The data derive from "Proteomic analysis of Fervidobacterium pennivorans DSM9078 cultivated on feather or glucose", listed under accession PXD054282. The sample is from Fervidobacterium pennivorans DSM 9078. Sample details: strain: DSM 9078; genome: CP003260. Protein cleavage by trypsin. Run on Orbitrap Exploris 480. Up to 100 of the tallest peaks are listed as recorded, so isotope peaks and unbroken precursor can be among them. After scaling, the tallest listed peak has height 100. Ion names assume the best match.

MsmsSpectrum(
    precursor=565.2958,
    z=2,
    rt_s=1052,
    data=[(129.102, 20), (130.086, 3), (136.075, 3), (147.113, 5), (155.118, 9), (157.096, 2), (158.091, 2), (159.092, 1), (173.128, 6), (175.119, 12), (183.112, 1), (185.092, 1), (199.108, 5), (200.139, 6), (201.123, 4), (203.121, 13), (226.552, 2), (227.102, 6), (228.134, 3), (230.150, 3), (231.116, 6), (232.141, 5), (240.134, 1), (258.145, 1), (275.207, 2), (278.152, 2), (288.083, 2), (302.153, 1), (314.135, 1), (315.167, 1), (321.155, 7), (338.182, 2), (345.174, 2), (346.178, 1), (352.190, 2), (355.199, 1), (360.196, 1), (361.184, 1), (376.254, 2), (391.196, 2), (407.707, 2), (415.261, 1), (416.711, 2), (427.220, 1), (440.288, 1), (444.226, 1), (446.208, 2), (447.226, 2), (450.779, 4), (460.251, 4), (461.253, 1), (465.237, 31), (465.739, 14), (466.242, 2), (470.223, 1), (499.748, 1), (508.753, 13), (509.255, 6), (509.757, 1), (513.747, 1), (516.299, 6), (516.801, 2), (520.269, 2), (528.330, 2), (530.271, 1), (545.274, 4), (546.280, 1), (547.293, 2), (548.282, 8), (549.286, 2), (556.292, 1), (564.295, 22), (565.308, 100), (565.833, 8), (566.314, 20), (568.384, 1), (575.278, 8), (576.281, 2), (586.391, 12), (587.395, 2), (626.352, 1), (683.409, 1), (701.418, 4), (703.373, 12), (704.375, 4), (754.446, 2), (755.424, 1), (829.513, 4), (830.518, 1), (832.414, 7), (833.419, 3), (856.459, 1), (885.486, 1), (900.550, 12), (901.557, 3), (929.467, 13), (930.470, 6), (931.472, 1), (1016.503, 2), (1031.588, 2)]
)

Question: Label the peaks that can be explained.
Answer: 465.24 = y8²⁺, 465.74 = y8²⁺ isotope, 929.47 = y8, 508.75 = y9²⁺, 703.37 = y6, 175.12 = y1, 575.28 = y5, 832.41 = y7, 509.26 = y9²⁺ isotope, 930.47 = y8 isotope, 173.13 = a2, 232.14 = y2, 201.12 = b2, 460.25 = y4, 704.38 = y6 isotope, 833.42 = y7 isotope, 352.19 = y6²⁺, 466.24 = y8²⁺ 2nd isotope, 158.09 = y1-NH3, 576.28 = y5 isotope, 1016.50 = y9, 416.71 = y7²⁺, 407.71 = y7-H2O²⁺, 361.18 = y3, 509.76 = y9²⁺ 2nd isotope, 355.20 = internal PEK, 470.22 = internal PEKD, 931.47 = y8 2nd isotope, 556.29 = p-H2O²⁺, 499.75 = y9-H2O²⁺, 427.22 = b4, 461.25 = y4 isotope, 183.11 = b2-H2O, 314.14 = internal SPE

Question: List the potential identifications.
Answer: ISPEKDVEGR
Probability correct: 0.99

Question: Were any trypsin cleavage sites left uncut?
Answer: Total missed: 1 (after K5).